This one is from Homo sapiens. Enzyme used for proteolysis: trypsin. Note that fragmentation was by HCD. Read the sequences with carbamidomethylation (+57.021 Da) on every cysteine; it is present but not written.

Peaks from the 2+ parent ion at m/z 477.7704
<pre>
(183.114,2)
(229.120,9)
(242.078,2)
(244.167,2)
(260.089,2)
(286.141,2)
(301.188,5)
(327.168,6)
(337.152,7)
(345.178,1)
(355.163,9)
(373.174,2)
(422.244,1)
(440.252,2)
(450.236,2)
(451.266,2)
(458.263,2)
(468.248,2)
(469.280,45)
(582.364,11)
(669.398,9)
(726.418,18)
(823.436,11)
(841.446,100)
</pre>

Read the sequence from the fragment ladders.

The precursor m/z of 477.7704 at charge 2+ translates to a neutral mass of 953.526 Da.

y series from the C-terminal end, starting value H2O + H+ (19.018):
y2 244.167: +225.149 = a gap consistent with K + P
y3 301.188: +57.021 = G
y5 469.280: +168.092 = a gap consistent with A + P
y6 582.364: +113.084 = L/I
y7 669.398: +87.034 = S
y8 726.418: +57.020 = G
y9 841.446: +115.028 = a mass that would fit D
Spacing between the final y ion and MH+: 113.09 = L/I

Stepping through the b ions from the N-terminus, beginning from a proton (1.007):
b2 229.120: +228.113 = a gap consistent with D + L/I, or E + V, or M + P
b3 286.141: +57.021 = G
b4 373.174: +87.033 = S

These singly charged ions give only part of the sequence: L[115.028]GSL[168.092]G[225.149]. L = Leu or Ile.

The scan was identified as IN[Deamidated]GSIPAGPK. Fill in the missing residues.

Gap 115.028 -> N[Deamidated] (115.027)
Gap 168.092 -> PA (168.090)
Gap 225.149 -> PK (225.148)
Calculated mass 953.518 Da; observed 953.526 Da.

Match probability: 0.99
Fragment annotation:
* 229.120 = b(2)
* 242.078 = int N[Deamidated]GS-H2O
* 244.167 = y(2)
* 260.089 = int N[Deamidated]GS
* 286.141 = b(3)
* 301.188 = y(3)
* 345.178 = a(4)
* 355.163 = b(4)-H2O
* 373.174 = b(4)
* 468.248 = b(5)-H2O
* 469.280 = y(5)
* 582.364 = y(6)
* 669.398 = y(7)
* 726.418 = y(8)
* 823.436 = y(9)-H2O
* 841.446 = y(9)